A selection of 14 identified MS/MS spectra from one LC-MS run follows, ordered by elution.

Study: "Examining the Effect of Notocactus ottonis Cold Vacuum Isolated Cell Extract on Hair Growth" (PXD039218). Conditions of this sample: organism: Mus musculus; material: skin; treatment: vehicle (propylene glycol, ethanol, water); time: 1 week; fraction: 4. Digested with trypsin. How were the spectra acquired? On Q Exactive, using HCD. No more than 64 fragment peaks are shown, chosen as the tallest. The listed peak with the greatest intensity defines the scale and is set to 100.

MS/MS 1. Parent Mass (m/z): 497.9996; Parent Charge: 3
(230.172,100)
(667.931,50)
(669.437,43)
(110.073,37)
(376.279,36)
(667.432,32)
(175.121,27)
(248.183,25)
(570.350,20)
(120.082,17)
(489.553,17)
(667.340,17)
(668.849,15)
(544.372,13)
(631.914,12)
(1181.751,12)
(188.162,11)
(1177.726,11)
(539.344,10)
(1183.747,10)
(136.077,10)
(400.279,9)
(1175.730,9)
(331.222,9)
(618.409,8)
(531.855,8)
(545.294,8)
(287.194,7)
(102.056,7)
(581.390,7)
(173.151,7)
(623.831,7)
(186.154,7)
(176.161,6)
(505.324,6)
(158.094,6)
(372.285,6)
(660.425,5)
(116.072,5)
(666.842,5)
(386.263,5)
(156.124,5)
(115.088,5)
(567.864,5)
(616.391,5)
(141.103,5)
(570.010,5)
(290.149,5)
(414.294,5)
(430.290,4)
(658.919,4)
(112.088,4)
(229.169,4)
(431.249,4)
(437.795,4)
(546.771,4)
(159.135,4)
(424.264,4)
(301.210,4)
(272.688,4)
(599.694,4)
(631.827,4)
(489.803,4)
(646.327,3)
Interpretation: (+229.16)-TVSK(+229.16)LEK(+229.16) (prob. 90%)
PTMs: a TMT 6/10/11-plex tag on the N-terminus, a TMT 6/10/11-plex tag on K4 and a TMT 6/10/11-plex tag on K7
Order not fixed by the main ion series: S3-K4
Marked peaks: 230.172 = whole tag; 376.279 = y1; 331.222 = b1; 618.409 = y3; 531.855 = y5++; 102.056 = imm(E); 581.390 = y6++; 505.324 = y2; 430.290 = b2; 437.795 = b4++

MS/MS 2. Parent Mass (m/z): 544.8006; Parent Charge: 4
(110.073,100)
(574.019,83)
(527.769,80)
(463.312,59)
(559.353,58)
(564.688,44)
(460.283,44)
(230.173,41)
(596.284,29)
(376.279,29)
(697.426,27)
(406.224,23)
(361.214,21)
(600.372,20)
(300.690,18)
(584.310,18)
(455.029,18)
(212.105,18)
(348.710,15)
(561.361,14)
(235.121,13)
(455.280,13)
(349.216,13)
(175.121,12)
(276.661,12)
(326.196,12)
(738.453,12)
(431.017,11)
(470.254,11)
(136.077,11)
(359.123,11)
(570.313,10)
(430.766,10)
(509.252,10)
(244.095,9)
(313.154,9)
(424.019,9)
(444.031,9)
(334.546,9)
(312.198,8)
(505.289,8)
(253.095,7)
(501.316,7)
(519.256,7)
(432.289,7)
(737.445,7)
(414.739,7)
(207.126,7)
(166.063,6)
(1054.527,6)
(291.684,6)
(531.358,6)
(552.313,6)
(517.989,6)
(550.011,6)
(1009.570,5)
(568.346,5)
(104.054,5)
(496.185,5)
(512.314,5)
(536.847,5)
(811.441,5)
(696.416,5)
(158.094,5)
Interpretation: (+229.16)-MVVHDQDLPNTPHSK(+229.16) (prob. 99%)
PTMs: a TMT 6/10/11-plex tag on the N-terminus and a TMT 6/10/11-plex tag on K15
Order not fixed by the main ion series: P9-T11
Marked peaks: 110.073 = imm(H); 527.769 = b7++; 463.312 = y2; 559.353 = b3; 460.283 = b2; 230.173 = whole tag; 376.279 = y1; 697.426 = y4; 406.224 = b5++; 361.214 = b1; 600.372 = y3; 300.690 = y3++; 584.310 = b8++; 212.105 = PN internal; 348.710 = b4++; 235.121 = PH internal; 349.216 = y4++; 470.254 = b6++; 359.123 = DQD internal; 244.095 = DQ internal; 313.154 = PNT internal; 505.289 = y7++; 253.095 = HD internal; 519.256 = b7-NH3++; 432.289 = a2; 207.126 = PH-CO internal; 1054.527 = b7; 291.684 = y3-H2O++; 531.358 = a3; 1009.570 = y7; 104.054 = imm(M); 496.185 = HDQD internal; 811.441 = b5; 696.416 = b4

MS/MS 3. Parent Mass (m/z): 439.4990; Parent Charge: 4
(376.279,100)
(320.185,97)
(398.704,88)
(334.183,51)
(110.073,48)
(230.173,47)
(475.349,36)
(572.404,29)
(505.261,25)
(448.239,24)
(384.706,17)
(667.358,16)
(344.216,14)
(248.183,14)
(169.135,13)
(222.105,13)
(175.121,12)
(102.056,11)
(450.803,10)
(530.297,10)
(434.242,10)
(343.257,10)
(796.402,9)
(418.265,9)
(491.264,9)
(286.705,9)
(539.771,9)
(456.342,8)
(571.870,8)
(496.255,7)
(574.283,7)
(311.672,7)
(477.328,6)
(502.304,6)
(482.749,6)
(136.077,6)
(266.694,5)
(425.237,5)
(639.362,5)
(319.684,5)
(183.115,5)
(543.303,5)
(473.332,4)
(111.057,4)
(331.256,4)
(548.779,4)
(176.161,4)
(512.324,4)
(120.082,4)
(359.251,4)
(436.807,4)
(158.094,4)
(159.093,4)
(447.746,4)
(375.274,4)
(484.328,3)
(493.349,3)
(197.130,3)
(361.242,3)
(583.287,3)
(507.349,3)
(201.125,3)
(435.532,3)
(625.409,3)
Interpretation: (+229.16)-NWHEVNSSPVK(+229.16) (prob. 99%)
PTMs: a TMT 6/10/11-plex tag on the N-terminus and a TMT 6/10/11-plex tag on K11
Order not fixed by the main ion series: none
Marked peaks: 376.279 = y1; 398.704 = b4++; 334.183 = b3++; 110.073 = imm(H); 230.173 = whole tag; 475.349 = y2; 572.404 = y3; 505.261 = b6++; 448.239 = b5++; 667.358 = b3; 344.216 = b1; 169.135 = PV-CO internal; 102.056 = imm(E); 530.297 = b2; 796.402 = b4; 286.705 = y3++; 539.771 = b7-H2O++; 496.255 = b6-H2O++; 502.304 = a2; 639.362 = a3; 548.779 = b7++; 359.251 = y1-NH3; 159.093 = imm(W); 197.130 = PV internal; 583.287 = b8-H2O++

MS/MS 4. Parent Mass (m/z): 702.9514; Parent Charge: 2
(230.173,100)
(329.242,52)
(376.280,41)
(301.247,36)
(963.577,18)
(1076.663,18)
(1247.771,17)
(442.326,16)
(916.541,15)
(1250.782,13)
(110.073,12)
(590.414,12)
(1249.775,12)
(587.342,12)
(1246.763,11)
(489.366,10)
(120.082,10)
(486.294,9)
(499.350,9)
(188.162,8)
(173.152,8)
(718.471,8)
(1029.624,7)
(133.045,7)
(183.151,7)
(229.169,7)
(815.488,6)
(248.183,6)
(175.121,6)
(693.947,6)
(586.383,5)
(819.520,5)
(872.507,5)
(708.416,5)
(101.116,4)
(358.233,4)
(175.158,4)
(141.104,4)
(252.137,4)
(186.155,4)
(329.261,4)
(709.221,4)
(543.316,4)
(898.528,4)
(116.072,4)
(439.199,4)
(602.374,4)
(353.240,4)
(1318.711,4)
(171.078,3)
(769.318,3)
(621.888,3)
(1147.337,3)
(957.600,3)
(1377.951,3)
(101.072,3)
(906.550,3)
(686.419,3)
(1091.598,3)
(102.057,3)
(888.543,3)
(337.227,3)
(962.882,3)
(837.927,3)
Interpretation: (+229.16)-VIGSTQTIK(+229.16) (prob. 99%)
PTMs: a TMT 6/10/11-plex tag on the N-terminus and a TMT 6/10/11-plex tag on K9
Order not fixed by the main ion series: none
Marked peaks: 230.173 = whole tag; 329.242 = b1; 376.280 = y1; 301.247 = a1; 963.577 = y7; 1076.663 = y8; 442.326 = b2; 916.541 = b7; 590.414 = y3; 489.366 = y2; 499.350 = b3; 718.471 = y4; 1029.624 = b8; 815.488 = b6; 693.947 = p-H2O++; 586.383 = b4; 819.520 = y5; 898.528 = b7-H2O; 101.072 = imm(Q); 906.550 = y6; 888.543 = y6-H2O

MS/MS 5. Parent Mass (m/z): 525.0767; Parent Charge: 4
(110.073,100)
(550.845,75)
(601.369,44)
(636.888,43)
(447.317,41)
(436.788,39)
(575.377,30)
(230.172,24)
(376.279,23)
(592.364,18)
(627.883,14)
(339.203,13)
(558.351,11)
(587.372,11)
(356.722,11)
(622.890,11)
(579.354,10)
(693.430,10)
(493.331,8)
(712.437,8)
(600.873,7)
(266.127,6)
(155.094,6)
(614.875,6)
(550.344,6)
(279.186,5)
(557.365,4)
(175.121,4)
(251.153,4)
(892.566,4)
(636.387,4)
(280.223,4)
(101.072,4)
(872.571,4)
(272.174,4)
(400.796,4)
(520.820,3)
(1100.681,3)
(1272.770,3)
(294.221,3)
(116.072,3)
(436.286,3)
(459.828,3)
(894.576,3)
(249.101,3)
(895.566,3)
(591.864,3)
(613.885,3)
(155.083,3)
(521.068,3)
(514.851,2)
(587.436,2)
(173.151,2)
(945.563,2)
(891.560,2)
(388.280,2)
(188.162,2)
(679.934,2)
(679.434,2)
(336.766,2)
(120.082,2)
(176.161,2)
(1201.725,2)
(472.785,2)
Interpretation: (+229.16)-K(+229.16)LGDLDTALHQAK(+229.16) (prob. 99%)
PTMs: a TMT 6/10/11-plex tag on the N-terminus, a TMT 6/10/11-plex tag on K1 and a TMT 6/10/11-plex tag on K13
Order not fixed by the main ion series: L2-D4
Marked peaks: 110.073 = imm(H); 550.845 = b6++; 601.369 = b7++; 636.888 = b8++; 447.317 = y2; 436.788 = b4++; 575.377 = y3; 230.172 = whole tag; 376.279 = y1; 592.364 = b7-H2O++; 627.883 = b8-H2O++; 558.351 = y3-NH3; 356.722 = y4++; 693.430 = b9++; 493.331 = b5++; 712.437 = y4; 266.127 = HQ internal; 557.365 = y3-H2O; 251.153 = LH internal; 101.072 = imm(Q); 872.571 = b4; 520.820 = p-NH3++++; 1100.681 = b6; 1272.770 = b8; 294.221 = b1++; 521.068 = p-NH3++++ isotope; 587.436 = b1; 1201.725 = b7

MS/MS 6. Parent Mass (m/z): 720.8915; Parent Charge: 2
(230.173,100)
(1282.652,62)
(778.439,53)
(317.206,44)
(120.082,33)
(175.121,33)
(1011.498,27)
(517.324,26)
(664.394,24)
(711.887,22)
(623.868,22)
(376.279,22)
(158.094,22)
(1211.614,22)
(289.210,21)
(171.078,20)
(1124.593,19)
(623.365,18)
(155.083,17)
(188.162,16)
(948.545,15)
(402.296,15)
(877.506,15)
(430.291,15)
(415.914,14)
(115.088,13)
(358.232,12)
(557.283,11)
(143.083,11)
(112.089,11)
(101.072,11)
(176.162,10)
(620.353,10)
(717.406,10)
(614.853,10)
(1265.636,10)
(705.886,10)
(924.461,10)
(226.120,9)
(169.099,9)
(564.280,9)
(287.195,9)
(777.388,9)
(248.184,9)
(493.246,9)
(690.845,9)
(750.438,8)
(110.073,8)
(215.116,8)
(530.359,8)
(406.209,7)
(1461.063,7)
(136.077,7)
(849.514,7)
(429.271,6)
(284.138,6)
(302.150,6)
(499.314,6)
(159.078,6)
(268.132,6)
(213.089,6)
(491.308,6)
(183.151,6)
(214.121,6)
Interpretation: (+229.16)-SISFNVASSSGR (prob. 99%)
PTMs: a TMT 6/10/11-plex tag on the N-terminus
Order not fixed by the main ion series: S9-G11
Marked peaks: 230.173 = whole tag; 778.439 = b5; 317.206 = b1; 120.082 = imm(F); 175.121 = y1; 1011.498 = y10; 517.324 = b3; 664.394 = b4; 711.887 = p-H2O++; 158.094 = y1-NH3; 289.210 = a1; 948.545 = b7; 402.296 = a2; 877.506 = b6; 430.291 = b2; 112.089 = imm(R-NH3); 924.461 = y9; 564.280 = y6; 777.388 = y8; 493.246 = y5; 750.438 = a5; 215.116 = y2-NH3; 406.209 = y4; 849.514 = a6; 302.150 = y3-NH3; 499.314 = b3-H2O; 159.078 = AS internal; 214.121 = NV internal

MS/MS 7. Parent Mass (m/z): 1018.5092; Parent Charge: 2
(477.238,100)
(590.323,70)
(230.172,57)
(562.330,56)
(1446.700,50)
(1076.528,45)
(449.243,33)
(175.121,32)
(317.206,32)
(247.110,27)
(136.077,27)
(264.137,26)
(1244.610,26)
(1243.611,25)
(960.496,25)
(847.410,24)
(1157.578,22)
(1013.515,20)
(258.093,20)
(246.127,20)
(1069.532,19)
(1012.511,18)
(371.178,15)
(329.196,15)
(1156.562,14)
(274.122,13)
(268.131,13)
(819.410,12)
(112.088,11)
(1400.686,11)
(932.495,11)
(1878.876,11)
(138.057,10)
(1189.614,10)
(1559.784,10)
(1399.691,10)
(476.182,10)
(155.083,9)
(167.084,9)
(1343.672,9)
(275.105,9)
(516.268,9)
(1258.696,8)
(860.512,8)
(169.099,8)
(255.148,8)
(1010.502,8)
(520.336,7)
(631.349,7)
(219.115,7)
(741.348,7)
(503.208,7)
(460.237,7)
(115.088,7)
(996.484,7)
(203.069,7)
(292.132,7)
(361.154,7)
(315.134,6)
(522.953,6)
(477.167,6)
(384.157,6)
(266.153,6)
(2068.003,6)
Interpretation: (+229.16)-SC(+57.02)LPC(+57.02)LPAVSC(+57.02)STGAAR (prob. 90%)
PTMs: a TMT 6/10/11-plex tag on the N-terminus, carbamidomethylation on C2, carbamidomethylation on C5 and carbamidomethylation on C11
Order not fixed by the main ion series: P4-C5, P7-A16
Marked peaks: 477.238 = b2; 590.323 = b3; 230.172 = whole tag; 562.330 = a3; 1446.700 = y14; 1076.528 = y11; 449.243 = a2; 175.121 = y1; 317.206 = b1; 960.496 = b6; 847.410 = b5; 258.093 = PC(+57.02) internal; 371.178 = C(+57.02)LP internal; 819.410 = a5; 112.088 = imm(R-NH3); 932.495 = a6; 1189.614 = y12; 1559.784 = y15; 169.099 = PA internal

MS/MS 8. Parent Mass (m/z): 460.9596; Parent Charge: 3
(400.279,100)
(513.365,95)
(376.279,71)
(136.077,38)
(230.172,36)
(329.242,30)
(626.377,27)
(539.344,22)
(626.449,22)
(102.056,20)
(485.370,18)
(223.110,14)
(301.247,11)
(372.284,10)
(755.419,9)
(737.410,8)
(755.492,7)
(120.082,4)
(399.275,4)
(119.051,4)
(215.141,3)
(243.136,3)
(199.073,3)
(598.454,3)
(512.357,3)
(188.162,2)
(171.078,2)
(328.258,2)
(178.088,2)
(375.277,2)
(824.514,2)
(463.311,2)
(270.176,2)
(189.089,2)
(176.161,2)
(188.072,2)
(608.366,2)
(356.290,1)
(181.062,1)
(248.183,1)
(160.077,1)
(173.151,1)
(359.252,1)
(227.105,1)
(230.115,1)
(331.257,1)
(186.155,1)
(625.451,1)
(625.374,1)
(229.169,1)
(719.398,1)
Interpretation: (+229.16)-VAIIESYK(+229.16) (prob. 99%)
PTMs: a TMT 6/10/11-plex tag on the N-terminus and a TMT 6/10/11-plex tag on K8
Order not fixed by the main ion series: none
Marked peaks: 400.279 = b2; 513.365 = b3; 376.279 = y1; 136.077 = imm(Y); 230.172 = whole tag; 329.242 = b1; 626.377 = y3; 539.344 = y2; 626.449 = b4; 102.056 = imm(E); 485.370 = a3; 301.247 = a1; 372.284 = a2; 755.419 = y4; 737.410 = y4-H2O; 755.492 = b5; 215.141 = IE-CO internal; 243.136 = IE internal; 598.454 = a4; 824.514 = b6-H2O; 270.176 = y2++; 608.366 = y3-H2O; 359.252 = y1-NH3

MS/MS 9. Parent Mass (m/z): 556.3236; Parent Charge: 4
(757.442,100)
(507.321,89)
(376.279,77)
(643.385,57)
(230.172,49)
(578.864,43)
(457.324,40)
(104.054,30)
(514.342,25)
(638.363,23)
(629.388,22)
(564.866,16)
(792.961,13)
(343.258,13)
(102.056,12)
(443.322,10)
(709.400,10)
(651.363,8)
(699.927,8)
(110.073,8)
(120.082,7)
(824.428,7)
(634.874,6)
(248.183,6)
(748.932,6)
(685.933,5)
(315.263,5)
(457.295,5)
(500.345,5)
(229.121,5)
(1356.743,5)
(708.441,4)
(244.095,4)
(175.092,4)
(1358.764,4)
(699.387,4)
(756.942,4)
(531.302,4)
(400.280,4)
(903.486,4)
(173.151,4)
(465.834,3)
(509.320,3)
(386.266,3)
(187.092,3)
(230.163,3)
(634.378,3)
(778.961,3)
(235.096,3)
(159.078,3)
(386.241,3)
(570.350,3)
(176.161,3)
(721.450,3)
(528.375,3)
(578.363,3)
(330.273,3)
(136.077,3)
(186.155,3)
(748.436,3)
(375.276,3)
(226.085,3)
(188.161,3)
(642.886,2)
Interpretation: (+229.16)-LNVK(+229.16)NEELDAMMK(+229.16) (prob. 99%)
PTMs: a TMT 6/10/11-plex tag on the N-terminus, a TMT 6/10/11-plex tag on K4 and a TMT 6/10/11-plex tag on K13
Order not fixed by the main ion series: N2-K4
Marked peaks: 757.442 = b9++; 507.321 = y2; 376.279 = y1; 643.385 = b7++; 230.172 = whole tag; 578.864 = b6++; 457.324 = b4++; 104.054 = imm(M); 514.342 = b5++; 638.363 = y3; 792.961 = b10++; 343.258 = b1; 102.056 = imm(E); 709.400 = y4; 699.927 = b8++; 824.428 = y5; 634.874 = b7-NH3++; 748.932 = b9-NH3++; 315.263 = a1; 229.121 = LD internal; 244.095 = NE internal; 634.378 = b7-H2O++; 570.350 = b6-NH3++; 528.375 = a3; 748.436 = b9-H2O++; 226.085 = NE-H2O internal

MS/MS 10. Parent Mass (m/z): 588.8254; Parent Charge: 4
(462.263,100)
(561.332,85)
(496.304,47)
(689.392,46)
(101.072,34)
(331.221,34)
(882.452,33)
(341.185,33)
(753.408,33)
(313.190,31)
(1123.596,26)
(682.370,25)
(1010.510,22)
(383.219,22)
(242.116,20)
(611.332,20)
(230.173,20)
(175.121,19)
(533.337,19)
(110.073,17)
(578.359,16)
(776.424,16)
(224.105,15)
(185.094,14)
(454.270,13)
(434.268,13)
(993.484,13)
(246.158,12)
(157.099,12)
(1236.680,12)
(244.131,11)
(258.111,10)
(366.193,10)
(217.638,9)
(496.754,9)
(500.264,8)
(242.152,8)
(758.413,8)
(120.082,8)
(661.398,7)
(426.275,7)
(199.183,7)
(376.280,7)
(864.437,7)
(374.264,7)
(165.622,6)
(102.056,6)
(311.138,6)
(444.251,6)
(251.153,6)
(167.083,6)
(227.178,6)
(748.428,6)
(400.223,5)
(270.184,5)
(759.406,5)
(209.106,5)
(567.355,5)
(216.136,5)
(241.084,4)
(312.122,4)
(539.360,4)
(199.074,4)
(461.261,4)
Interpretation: (+229.16)-TMVQSPSGVILQEAADIHAR (prob. 99%)
PTMs: a TMT 6/10/11-plex tag on the N-terminus
Order not fixed by the main ion series: P6-V9
Marked peaks: 462.263 = b2; 561.332 = b3; 496.304 = y4; 689.392 = b4; 101.072 = imm(Q); 331.221 = b1; 882.452 = y8; 341.185 = PSGV internal; 753.408 = y7; 1123.596 = y10; 682.370 = y6; 1010.510 = y9; 383.219 = y3; 242.116 = PSG internal; 611.332 = y5; 230.173 = whole tag; 175.121 = y1; 533.337 = a3; 110.073 = imm(H); 776.424 = b5; 224.105 = PSG-H2O internal; 185.094 = SP internal; 454.270 = PSGVI internal; 434.268 = a2; 993.484 = y9-NH3; 246.158 = y2; 157.099 = GV internal; 1236.680 = y11; 244.131 = SGV internal; 258.111 = QE internal; 366.193 = y3-NH3; 496.754 = y9-H2O++; 242.152 = LQ internal; 758.413 = b5-H2O; 661.398 = a4; 199.183 = IL-CO internal; 864.437 = y8-H2O; 102.056 = imm(E); 444.251 = b2-H2O; 251.153 = IH internal; 167.083 = SP-H2O internal; 227.178 = IL internal; 748.428 = a5; 270.184 = GVI internal; 759.406 = b5-NH3; 209.106 = HA internal; 567.355 = PSGVIL internal

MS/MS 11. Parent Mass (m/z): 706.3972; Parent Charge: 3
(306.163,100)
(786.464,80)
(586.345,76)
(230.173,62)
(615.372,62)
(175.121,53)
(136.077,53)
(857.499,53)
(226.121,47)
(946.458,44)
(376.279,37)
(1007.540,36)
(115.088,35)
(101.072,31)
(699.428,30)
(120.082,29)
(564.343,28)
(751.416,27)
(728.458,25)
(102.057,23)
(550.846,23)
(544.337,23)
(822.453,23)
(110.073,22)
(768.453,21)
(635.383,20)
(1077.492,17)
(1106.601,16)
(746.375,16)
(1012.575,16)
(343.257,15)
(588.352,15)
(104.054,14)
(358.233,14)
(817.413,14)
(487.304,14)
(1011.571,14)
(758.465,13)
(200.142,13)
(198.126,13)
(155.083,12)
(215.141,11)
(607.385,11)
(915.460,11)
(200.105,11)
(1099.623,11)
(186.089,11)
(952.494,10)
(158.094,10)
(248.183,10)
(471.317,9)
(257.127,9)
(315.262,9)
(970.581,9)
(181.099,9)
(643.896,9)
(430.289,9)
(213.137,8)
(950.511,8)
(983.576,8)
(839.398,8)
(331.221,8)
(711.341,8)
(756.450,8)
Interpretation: (+229.16)-IQDLSPQVGQAYTGAALR (prob. 99%)
PTMs: a TMT 6/10/11-plex tag on the N-terminus
Order not fixed by the main ion series: P6-Q7, G14-L17
Marked peaks: 786.464 = b5; 586.345 = b3; 230.173 = whole tag; 175.121 = y1; 136.077 = imm(Y); 1007.540 = y10; 101.072 = imm(Q); 699.428 = b4; 751.416 = y7; 822.453 = y8; 768.453 = b5-H2O; 1106.601 = y11; 1012.575 = b7 isotope; 343.257 = b1; 588.352 = y6; 487.304 = y5; 1011.571 = b7; 758.465 = a5; 200.105 = GAA internal; 158.094 = y1-NH3; 471.317 = b2; 257.127 = GQA internal; 315.262 = a1; 950.511 = y9; 983.576 = a7
Probably mixed in: (+229.16)-QMQEAEMIYQAGMK(+229.16) (3+), giving 376.279 = y1; 564.343 = y3; 635.383 = y4; 746.375 = b4; 817.413 = b5; 946.458 = b6

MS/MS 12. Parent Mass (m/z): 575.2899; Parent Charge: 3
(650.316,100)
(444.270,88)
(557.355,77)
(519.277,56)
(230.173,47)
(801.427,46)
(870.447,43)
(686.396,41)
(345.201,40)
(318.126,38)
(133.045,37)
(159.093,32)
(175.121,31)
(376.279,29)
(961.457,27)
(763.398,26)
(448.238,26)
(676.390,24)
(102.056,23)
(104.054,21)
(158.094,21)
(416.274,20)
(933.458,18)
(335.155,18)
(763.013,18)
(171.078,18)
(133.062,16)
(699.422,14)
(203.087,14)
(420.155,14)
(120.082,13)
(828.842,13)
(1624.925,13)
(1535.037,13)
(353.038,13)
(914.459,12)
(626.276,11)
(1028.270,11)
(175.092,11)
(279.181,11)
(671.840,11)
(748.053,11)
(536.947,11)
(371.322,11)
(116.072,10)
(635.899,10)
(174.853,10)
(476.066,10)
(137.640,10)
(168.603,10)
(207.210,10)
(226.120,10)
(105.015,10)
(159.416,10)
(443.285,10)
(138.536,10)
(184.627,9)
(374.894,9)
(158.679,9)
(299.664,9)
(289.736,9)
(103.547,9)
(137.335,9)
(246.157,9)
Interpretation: (+229.16)-DVIEDC(+57.02)LMALC(+57.02)R (prob. 99%)
PTMs: a TMT 6/10/11-plex tag on the N-terminus, carbamidomethylation on C6 and carbamidomethylation on C11
Order not fixed by the main ion series: none
Marked peaks: 650.316 = y5; 444.270 = b2; 557.355 = b3; 519.277 = y4; 230.173 = whole tag; 801.427 = b5; 686.396 = b4; 345.201 = b1; 318.126 = y2-NH3; 133.045 = imm(C(cam)); 175.121 = y1; 961.457 = b6; 763.398 = y6; 448.238 = y3; 102.056 = imm(E); 104.054 = imm(M); 158.094 = y1-NH3; 416.274 = a2; 933.458 = a6; 335.155 = y2; 203.087 = MA internal; 175.092 = MA-CO internal

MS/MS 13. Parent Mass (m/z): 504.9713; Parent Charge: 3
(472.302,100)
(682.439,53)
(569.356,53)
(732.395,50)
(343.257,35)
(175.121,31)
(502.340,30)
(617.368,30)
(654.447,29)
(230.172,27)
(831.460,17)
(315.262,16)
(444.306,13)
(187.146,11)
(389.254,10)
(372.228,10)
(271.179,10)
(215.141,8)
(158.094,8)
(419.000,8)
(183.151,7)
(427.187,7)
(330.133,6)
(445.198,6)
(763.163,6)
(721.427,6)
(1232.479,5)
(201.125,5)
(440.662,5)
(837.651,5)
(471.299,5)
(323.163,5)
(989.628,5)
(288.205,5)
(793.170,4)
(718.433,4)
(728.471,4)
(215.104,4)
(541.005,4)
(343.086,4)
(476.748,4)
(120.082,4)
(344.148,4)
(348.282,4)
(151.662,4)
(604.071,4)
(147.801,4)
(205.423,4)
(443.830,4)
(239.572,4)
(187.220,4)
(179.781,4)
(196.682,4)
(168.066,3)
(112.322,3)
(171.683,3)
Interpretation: (+229.16)-LEPLVDDLTLR (prob. 99%)
PTMs: a TMT 6/10/11-plex tag on the N-terminus
Order not fixed by the main ion series: none
Marked peaks: 472.302 = b2; 682.439 = b4; 569.356 = b3; 732.395 = y6; 343.257 = b1; 175.121 = y1; 502.340 = y4; 617.368 = y5; 654.447 = a4; 230.172 = whole tag; 831.460 = y7; 315.262 = a1; 444.306 = a2; 187.146 = LT-CO internal; 389.254 = y3; 372.228 = y3-NH3; 271.179 = y2-NH3; 215.141 = LT internal; 158.094 = y1-NH3; 330.133 = VDD internal; 445.198 = DDLT internal; 288.205 = y2; 215.104 = VD internal; 344.148 = DDL internal

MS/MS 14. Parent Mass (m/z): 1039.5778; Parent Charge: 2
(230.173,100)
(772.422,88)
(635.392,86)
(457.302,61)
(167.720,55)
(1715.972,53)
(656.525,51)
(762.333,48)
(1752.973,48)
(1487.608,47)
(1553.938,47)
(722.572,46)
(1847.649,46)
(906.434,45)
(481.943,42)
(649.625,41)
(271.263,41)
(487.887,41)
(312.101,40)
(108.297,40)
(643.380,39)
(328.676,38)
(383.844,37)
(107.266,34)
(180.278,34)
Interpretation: (+229.16)-LNWEAPLGAFDSFLLR (prob. 90%)
PTMs: a TMT 6/10/11-plex tag on the N-terminus
Order not fixed by the main ion series: L1-N2, A5-D11, S12-R16
Marked peaks: 230.173 = whole tag; 772.422 = b4; 635.392 = y5; 457.302 = b2; 643.380 = b3